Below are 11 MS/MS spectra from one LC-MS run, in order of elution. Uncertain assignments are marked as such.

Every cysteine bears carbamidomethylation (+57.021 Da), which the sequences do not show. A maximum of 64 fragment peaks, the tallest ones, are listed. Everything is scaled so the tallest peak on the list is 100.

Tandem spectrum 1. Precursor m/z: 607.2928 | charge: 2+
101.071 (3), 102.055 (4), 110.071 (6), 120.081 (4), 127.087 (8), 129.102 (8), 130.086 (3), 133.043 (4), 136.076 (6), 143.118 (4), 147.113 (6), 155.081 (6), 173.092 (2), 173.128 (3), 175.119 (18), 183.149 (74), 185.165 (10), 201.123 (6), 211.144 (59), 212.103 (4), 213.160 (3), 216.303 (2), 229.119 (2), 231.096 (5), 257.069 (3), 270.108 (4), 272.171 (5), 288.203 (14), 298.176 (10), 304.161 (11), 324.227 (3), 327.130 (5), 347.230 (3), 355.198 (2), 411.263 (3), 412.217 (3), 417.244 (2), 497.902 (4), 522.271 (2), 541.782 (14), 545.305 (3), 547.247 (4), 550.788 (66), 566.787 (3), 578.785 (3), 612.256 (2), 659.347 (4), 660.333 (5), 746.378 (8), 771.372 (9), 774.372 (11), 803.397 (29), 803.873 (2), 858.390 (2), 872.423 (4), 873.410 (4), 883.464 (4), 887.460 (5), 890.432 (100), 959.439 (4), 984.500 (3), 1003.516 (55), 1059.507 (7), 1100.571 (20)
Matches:
1) GPGDINLQDER: 90%
Elemental formula: C49H80N16O20 | Precursor mass error: -2.0 ppm | Matched intensity: 13% | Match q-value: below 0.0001 | Residues whose order the peaks leave open: Q8-D9
Ion assignments: y1+ = 175.12 | y2+ = 304.16 | y4+ = 547.25 | y5+ = 660.33 | y6+ = 774.37 | y7+ = 887.46 | y9+ = 1059.51 | y10++ = 578.79 | b2+ = 155.08 | b3+ = 212.10 | b4+ = 327.13 | a2+ = 127.09 | Q immonium = 101.07 | E immonium = 102.06
Likely interfering peptide: IPLSGSNQEIR [z=2] - b2+ = 211.14 | y2+ = 288.20 | b3+ = 324.23 | b4+ = 411.26 | y3+ = 417.24 | y4+ = 545.31 | y5+ = 659.35 | y6+ = 746.38 | y7+ = 803.40 | y8+ = 890.43 | y9+ = 1003.52 | y10+ = 1100.57

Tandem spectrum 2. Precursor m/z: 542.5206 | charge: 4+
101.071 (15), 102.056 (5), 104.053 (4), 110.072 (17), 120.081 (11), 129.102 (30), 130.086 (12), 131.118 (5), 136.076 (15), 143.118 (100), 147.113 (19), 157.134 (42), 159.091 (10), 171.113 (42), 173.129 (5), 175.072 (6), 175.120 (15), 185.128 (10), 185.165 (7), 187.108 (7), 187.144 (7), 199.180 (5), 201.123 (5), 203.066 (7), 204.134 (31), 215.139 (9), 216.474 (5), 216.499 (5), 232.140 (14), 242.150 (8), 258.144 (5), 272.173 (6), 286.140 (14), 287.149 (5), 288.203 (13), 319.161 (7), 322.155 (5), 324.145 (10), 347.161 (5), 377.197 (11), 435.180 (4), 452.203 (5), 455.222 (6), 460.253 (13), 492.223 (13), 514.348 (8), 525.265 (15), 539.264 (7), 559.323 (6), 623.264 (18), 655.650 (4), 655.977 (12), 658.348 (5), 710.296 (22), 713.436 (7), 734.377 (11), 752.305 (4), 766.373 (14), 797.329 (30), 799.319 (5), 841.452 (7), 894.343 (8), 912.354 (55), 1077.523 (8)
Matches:
1) ALQWHPDKNPDNKEFAEK: 60%
Ion assignments: y1+ = 147.11 | y9+ = 1077.52 | y9++ = 539.26 | y13++ = 766.37 | b2+ = 185.13 | y1-H2O+ = 129.10 | y1-NH3+ = 130.09 | y2-H2O+ = 258.14 | y6-NH3+ = 734.38 | a2+ = 157.13 | Q immonium = 101.07 | E immonium = 102.06 | H immonium = 110.07 | F immonium = 120.08 | W immonium = 159.09

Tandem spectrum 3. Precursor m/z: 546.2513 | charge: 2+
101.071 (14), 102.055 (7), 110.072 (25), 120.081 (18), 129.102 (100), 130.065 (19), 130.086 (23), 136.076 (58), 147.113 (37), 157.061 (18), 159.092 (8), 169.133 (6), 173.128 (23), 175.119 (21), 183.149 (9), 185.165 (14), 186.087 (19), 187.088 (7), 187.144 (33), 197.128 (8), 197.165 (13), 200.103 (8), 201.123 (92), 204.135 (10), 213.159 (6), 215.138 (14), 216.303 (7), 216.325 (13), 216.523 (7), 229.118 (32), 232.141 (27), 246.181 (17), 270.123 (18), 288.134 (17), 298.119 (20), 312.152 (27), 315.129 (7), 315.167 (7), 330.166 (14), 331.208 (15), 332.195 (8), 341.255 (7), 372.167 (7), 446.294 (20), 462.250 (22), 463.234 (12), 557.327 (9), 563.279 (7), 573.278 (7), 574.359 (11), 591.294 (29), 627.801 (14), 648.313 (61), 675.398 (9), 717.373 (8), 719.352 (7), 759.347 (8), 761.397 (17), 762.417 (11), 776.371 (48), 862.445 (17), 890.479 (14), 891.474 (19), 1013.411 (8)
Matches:
1) EWGQEMVGR: 99%
Elemental formula: C46H70N14O15S | Precursor mass error: +1.3 ppm | Matched intensity: 20% | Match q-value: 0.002 | Residues whose order the peaks leave open: E1-W2
Ion assignments: y1+ = 175.12 | y2+ = 232.14 | y3+ = 331.21 | y4+ = 462.25 | y5+ = 591.29 | y6+ = 719.35 | y7+ = 776.37 | y5-H2O+ = 573.28 | y7-NH3+ = 759.35 | b2-H2O+ = 298.12 | a1+ = 102.06 | a2+ = 288.13 | Q immonium = 101.07 | W immonium = 159.09

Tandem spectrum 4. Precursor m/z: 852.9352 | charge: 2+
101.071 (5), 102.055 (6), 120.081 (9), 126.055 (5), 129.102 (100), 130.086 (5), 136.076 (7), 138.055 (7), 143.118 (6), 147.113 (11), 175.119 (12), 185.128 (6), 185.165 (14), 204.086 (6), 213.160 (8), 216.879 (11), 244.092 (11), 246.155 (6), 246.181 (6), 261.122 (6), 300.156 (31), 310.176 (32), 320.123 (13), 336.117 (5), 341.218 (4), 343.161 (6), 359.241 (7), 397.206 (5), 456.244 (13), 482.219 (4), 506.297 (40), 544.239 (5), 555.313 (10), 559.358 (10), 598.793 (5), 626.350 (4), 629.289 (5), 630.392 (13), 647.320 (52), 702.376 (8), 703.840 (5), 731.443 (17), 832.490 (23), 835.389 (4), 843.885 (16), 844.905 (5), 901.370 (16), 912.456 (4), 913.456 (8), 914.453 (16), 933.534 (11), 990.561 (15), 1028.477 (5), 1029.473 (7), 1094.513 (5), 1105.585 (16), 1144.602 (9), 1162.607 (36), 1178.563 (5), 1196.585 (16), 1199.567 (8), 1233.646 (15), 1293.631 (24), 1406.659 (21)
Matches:
1) GLKPMDSNGLADPYVK: 90%
Elemental formula: C75H121N19O24S | Precursor mass error: +0.3 ppm | Matched intensity: 26% | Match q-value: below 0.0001 | Residues whose order the peaks leave open: G1-K3, P4-M5, D6-D12, P13-Y14
Ion assignments: y1+ = 147.11 | y2+ = 246.18 | y4+ = 506.30 | y11+ = 1178.56 | y13+ = 1406.66 | y13++ = 703.84 | b12+ = 1199.57 | y1-H2O+ = 129.10 | y1-NH3+ = 130.09 | a2+ = 143.12 | Y immonium = 136.08

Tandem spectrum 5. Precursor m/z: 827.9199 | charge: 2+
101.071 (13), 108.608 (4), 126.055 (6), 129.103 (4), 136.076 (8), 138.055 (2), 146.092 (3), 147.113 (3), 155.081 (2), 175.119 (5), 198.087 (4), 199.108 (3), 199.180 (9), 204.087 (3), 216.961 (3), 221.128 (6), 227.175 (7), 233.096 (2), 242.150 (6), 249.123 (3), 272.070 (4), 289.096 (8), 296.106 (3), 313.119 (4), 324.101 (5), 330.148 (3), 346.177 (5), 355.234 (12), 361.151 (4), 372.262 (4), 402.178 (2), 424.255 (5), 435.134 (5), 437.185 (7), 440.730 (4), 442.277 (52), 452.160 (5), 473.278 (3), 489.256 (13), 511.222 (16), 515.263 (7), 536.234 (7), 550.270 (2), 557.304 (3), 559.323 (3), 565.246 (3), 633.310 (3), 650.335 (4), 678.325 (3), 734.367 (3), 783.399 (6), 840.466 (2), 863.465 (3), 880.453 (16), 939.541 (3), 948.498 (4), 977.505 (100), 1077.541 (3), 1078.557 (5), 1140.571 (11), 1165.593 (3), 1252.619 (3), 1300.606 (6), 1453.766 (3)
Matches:
1) LLQCYPPPEDPAVR: 99%
Elemental formula: C74H115N19O22S | Precursor mass error: +4.1 ppm | Matched intensity: 68% | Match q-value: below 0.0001 | Residues whose order the peaks leave open: P8-E9, P11-V13
Ion assignments: y1+ = 175.12 | y4+ = 442.28 | y5+ = 557.30 | y7+ = 783.40 | y8+ = 880.45 | y8++ = 440.73 | y9+ = 977.51 | y9++ = 489.26 | y10+ = 1140.57 | y11+ = 1300.61 | b2+ = 227.18 | b3+ = 355.23 | b4+ = 515.26 | b5+ = 678.33 | a2+ = 199.18 | a5+ = 650.34 | int LQ = 242.15 | int QC = 289.10 | int CY-CO = 296.11 | int CY = 324.10 | int LQC = 402.18 | int QCY = 452.16 | int PPPED = 536.23 | int LQCY = 565.25 | Q immonium = 101.07 | Y immonium = 136.08

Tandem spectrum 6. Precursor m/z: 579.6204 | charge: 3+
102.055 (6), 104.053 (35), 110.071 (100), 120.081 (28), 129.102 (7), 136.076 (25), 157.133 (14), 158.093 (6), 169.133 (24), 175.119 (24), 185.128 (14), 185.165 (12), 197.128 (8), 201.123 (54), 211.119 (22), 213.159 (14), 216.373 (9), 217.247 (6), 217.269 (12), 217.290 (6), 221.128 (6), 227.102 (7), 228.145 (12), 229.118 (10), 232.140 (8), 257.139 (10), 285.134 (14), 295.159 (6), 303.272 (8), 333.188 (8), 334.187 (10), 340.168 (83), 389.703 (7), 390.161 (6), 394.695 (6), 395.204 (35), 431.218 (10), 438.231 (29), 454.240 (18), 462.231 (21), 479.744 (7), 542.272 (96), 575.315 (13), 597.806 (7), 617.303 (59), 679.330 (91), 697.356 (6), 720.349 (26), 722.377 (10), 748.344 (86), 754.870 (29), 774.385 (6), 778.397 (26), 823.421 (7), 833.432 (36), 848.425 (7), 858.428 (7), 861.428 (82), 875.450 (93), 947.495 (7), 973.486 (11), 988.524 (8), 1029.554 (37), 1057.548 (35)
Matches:
1) DLDADREVTFLEASR: 90%
Elemental formula: C73H117N21O28 | Precursor mass error: +1.0 ppm | Matched intensity: 14% | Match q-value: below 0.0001 | Residues whose order the peaks leave open: D1-L2, A4-T9, A13-S14
Ion assignments: y1+ = 175.12 | y3+ = 333.19 | y4+ = 462.23 | y5+ = 575.32 | y6+ = 722.38 | y12++ = 697.36 | y13++ = 754.87 | b2+ = 229.12 | y1-NH3+ = 158.09 | a2+ = 201.12 | E immonium = 102.06 | F immonium = 120.08

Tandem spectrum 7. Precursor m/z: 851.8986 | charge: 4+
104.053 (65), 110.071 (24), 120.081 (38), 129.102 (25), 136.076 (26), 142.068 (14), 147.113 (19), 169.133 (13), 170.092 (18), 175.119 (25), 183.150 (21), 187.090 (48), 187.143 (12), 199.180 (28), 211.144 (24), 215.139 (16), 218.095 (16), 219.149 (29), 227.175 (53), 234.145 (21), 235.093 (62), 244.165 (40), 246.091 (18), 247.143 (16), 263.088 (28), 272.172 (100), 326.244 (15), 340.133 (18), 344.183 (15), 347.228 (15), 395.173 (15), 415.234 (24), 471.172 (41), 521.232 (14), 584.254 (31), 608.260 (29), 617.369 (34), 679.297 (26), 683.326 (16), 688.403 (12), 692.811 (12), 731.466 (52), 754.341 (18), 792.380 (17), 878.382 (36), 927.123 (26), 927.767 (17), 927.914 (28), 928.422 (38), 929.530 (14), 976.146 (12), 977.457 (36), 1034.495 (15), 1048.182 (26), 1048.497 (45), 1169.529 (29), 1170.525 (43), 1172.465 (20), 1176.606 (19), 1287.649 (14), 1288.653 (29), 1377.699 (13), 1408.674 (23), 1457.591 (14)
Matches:
1) MMSEFPGHTGPVNVVEFHPNEYLLASGSSDR: 90%
Elemental formula: C149H222N40O48S2 | Precursor mass error: +1.5 ppm | Matched intensity: 27% | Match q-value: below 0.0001 | Residues whose order the peaks leave open: S3-E4, P6-P11, V12-H18, P19-L23, G27-D30
Ion assignments: y1+ = 175.12 | y5+ = 521.23 | y6+ = 608.26 | y7+ = 679.30 | y8+ = 792.38 | y13+ = 1408.67 | y26+++ = 927.12 | y27+++ = 976.15 | y29+++ = 1048.18 | b2+ = 263.09 | b11+ = 1172.47 | a2+ = 235.09 | M immonium = 104.05 | H immonium = 110.07 | F immonium = 120.08 | Y immonium = 136.08

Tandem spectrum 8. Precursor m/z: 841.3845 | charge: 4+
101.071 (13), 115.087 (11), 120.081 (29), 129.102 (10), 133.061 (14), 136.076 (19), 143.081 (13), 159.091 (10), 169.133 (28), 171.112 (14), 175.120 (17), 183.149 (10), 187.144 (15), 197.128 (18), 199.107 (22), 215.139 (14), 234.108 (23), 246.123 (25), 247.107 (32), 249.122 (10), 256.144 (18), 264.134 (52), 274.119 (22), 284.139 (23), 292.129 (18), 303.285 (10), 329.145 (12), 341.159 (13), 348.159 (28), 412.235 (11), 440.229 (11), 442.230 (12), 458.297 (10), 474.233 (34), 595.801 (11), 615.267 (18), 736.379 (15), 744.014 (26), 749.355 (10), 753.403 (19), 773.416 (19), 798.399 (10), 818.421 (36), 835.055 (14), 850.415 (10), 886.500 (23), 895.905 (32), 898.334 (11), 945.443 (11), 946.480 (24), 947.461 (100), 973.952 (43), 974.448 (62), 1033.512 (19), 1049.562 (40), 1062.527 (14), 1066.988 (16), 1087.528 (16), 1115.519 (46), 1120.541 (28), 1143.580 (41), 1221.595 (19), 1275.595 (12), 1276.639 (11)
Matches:
1) AAADLMTYCDAHACEDPLITPVPTSENPFR: 90%
Elemental formula: C144H220N38O49S3 | Precursor mass error: +1.1 ppm | Matched intensity: 28% | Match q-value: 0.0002 | Residues whose order the peaks leave open: A3-D4, M6-D16, P17-T20, P21-V22, S25-F29
Ion assignments: y1+ = 175.12 | y6+ = 749.36 | y7+ = 850.42 | y8+ = 947.46 | y8++ = 474.23 | y10+ = 1143.58 | y25+++ = 974.45 | b2+ = 143.08 | b4+ = 329.15 | b5+ = 442.23 | b16++ = 898.33 | a2+ = 115.09 | F immonium = 120.08 | Y immonium = 136.08
Likely interfering peptide: QLLHNFPPDQLTSSGAPFWSGPK [z=3] - b6+ = 753.40 | y7+ = 818.42 | y9+ = 946.48 | y10+ = 1033.51 | y11+ = 1120.54 | y12+ = 1221.60

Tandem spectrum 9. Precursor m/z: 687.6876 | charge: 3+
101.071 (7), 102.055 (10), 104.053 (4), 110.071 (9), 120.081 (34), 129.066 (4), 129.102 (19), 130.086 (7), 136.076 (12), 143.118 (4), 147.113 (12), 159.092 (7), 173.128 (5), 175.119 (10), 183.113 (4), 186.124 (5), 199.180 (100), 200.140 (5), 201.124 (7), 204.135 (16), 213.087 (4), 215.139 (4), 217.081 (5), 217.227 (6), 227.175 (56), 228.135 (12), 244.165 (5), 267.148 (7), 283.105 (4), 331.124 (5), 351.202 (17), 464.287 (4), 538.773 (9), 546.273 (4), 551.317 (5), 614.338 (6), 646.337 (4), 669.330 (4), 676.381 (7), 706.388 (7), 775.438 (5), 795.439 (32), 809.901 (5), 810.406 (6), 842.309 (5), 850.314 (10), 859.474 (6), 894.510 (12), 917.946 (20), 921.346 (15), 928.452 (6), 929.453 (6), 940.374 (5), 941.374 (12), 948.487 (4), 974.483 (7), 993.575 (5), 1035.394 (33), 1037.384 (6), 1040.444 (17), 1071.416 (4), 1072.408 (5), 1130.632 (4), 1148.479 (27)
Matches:
1) ILSENVDCHVVPFSLFGK: 99%
Elemental formula: C94H145N23O27S | Precursor mass error: +0.4 ppm | Matched intensity: 57% | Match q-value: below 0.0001 | Residues whose order the peaks leave open: S3-E4, N5-C8, P12-F13
Ion assignments: y1+ = 147.11 | y2+ = 204.14 | y3+ = 351.20 | y4+ = 464.29 | y5+ = 551.32 | y7+ = 795.44 | y8+ = 894.51 | y9+ = 993.58 | y10+ = 1130.63 | y14++ = 809.90 | y16++ = 917.95 | y17++ = 974.48 | b2+ = 227.18 | y1-H2O+ = 129.10 | y1-NH3+ = 130.09 | y2-H2O+ = 186.12 | a2+ = 199.18 | int LS-CO = 173.13 | int LS-H2O = 183.11 | int LS = 201.12 | int SE = 217.08 | int SEN = 331.12 | E immonium = 102.06 | H immonium = 110.07 | F immonium = 120.08 | y14++ 13C = 810.41

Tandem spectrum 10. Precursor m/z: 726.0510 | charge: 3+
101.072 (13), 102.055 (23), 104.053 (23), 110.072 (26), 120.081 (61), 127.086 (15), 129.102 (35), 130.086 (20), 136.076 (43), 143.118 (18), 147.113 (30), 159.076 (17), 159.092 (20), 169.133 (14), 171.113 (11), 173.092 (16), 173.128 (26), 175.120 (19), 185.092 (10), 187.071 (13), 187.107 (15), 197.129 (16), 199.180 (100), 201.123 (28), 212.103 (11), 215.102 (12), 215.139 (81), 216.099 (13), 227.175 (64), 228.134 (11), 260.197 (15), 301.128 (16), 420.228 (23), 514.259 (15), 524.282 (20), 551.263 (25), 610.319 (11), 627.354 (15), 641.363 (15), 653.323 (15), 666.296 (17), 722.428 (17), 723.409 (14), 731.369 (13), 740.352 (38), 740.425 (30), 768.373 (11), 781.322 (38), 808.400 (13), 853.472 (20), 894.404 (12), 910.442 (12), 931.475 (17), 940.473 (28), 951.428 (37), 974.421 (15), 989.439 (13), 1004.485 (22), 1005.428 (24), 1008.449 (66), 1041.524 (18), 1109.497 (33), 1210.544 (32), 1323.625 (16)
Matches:
1) ILATGANVILTTGGIDDMCLK: 99%
Elemental formula: C93H162N24O31S2 | Precursor mass error: +1.5 ppm | Matched intensity: 54% | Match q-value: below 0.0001 | Residues whose order the peaks leave open: A3-N7
Ion assignments: y1+ = 147.11 | y2+ = 260.20 | y3+ = 420.23 | y4+ = 551.26 | y5+ = 666.30 | y6+ = 781.32 | y7+ = 894.40 | y8+ = 951.43 | y9+ = 1008.45 | y10+ = 1109.50 | y11+ = 1210.54 | y12+ = 1323.63 | b2+ = 227.18 | b7+ = 641.36 | b8+ = 740.43 | y1-H2O+ = 129.10 | y1-NH3+ = 130.09 | b8-NH3+ = 723.41 | a2+ = 199.18 | int GI-CO = 143.12 | int TG = 159.08 | int GI = 171.11 | int AT = 173.09 | int LT-H2O = 197.13 | int LT = 215.14 | int TGG = 216.10 | int GGI = 228.13 | M immonium = 104.05

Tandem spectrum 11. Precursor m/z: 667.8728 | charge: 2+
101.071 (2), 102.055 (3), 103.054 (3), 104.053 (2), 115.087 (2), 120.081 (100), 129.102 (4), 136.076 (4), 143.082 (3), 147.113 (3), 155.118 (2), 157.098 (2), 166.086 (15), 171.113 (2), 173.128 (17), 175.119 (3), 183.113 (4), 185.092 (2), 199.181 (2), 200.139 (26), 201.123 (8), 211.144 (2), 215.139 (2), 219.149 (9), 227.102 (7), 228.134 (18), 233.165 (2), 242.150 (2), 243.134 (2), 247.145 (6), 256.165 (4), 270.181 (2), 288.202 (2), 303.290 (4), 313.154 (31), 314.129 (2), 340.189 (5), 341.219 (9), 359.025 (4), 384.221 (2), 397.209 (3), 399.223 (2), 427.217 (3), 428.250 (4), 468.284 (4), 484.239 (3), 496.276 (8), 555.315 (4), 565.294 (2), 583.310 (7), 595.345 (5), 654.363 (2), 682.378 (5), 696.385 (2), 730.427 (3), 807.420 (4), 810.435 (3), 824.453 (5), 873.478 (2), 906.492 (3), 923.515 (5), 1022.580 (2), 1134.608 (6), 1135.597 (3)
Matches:
1) VTEVLPWIYSK: 90%
Elemental formula: C65H99N13O17 | Precursor mass error: +2.1 ppm | Matched intensity: 14% | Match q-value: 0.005 | Residues whose order the peaks leave open: V1-T2, E3-V4, L5-P6, W7-I8, Y9-S10
Ion assignments: y1+ = 147.11 | y3+ = 397.21 | y5+ = 696.39 | y7+ = 906.49 | y9+ = 1134.61 | b2+ = 201.12 | y1-H2O+ = 129.10 | b2-H2O+ = 183.11 | a2+ = 173.13 | E immonium = 102.06 | Y immonium = 136.08

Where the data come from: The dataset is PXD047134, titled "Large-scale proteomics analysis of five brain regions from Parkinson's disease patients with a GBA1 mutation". The sample was sourced from Homo sapiens. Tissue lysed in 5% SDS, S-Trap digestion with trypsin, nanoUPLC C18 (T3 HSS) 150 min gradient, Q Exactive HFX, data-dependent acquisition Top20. Sample conditions: material: brain tissue; clinical group: idiopathic Parkinson's disease. Digestion of the proteins employed trypsin. For these spectra the fragmentation method was HCD.